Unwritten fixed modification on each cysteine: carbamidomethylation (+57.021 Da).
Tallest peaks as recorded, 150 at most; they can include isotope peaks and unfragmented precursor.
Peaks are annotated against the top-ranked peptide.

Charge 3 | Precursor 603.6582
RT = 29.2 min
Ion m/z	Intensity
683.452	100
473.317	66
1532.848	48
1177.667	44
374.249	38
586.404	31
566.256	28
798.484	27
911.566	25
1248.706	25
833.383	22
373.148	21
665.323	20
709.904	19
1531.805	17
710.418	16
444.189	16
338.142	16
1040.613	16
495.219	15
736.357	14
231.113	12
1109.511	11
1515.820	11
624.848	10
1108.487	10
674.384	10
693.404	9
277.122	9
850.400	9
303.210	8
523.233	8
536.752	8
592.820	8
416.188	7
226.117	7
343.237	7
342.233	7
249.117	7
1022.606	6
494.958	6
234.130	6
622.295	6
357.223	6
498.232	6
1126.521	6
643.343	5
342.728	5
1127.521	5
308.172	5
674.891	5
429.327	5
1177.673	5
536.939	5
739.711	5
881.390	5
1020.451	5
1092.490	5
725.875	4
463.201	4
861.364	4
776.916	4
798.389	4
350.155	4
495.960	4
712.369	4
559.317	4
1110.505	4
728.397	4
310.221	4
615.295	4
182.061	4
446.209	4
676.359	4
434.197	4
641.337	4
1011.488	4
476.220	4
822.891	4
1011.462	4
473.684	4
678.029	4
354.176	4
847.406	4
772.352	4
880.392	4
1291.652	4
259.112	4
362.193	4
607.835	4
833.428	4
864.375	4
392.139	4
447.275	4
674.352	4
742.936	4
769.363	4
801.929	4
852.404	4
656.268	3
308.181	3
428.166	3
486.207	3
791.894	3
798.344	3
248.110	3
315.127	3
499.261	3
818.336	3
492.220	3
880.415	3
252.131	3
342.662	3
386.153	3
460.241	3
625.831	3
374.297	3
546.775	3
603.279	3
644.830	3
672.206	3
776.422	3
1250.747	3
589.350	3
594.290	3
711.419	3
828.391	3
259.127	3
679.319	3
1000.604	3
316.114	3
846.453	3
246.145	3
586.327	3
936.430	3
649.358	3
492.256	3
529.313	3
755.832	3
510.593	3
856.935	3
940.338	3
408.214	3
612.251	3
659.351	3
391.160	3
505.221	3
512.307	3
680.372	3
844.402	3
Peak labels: 683.452 [y6], 473.317 [y4], 1532.848 [y14], 1177.667 [y10], 374.249 [y3], 586.404 [y5], 798.484 [y7], 911.566 [y8], 1248.706 [y11], 373.148 [b3-18], 709.904 [y13(2+)], 444.189 [b4-18], 1040.613 [y9], 495.219 [internal-HELD], 1109.511 [b10-17], 1515.820 [y14-17], 624.848 [y11(2+)], 1108.487 [b10-18], 674.384 [y12(2+)], 277.122 [b2], 303.210 [y2], 342.233 [y6(2+)], 1022.606 [y9-18], 357.223 [y3-17], 1126.521 [b10], 1127.521 [b10+i], 308.172 [internal-VAH], 674.891 [y12(2+)+i], 881.390 [b8-17], 1110.505 [b10-17+i], 1011.488 [b9], 880.392 [b8-18], 259.112 [b2-18], 447.275 [y8-18(2+)], 769.363 [b7], 391.160 [b3]
Match: EFNAVAHELDPIVAKR
Confidence in the match: 99%
Mods: none
Chemical formula: C81H129N23O24
Calculated monoisotopic mass: 1807.9581 Da
Explained intensity: 53%
Bond coverage: 13 of 15
Species: Escherichia coli
Observed mass: 1807.953 Da

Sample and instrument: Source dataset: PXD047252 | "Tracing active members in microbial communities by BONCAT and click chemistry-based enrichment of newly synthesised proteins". The study's record names Saccharomyces cerevisiae and Escherichia coli str. K-12 substr. W3110. Experimental condition: extract: newly synthesised protein eluate (amino acid-blocked streptavidin beads). The protein sample was treated with trypsin for digestion. Spectra were acquired on Bruker Daltonics timsTOF series.